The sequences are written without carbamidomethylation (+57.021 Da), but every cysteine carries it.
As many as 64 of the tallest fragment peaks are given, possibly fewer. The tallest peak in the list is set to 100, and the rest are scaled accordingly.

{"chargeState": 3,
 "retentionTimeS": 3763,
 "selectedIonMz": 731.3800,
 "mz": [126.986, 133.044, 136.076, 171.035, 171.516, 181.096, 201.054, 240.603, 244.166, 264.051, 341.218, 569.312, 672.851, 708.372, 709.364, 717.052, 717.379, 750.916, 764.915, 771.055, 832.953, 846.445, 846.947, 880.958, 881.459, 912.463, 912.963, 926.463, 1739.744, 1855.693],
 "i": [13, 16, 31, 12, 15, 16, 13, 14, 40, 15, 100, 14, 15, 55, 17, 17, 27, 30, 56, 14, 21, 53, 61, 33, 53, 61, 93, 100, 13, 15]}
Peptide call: no confident match

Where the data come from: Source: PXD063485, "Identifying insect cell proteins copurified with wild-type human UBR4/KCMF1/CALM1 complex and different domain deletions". This one is from Trichoplusia ni. Experimental condition: strain: High Five cells; material: purified recombinant human UBR4/KCMF1/CALM1 complex with copurified insect proteins; extract: HisTrap affinity and size-exclusion purification. The digesting enzyme was trypsin. Fragmentation was carried out by HCD, with Orbitrap Exploris 480 as the instrument.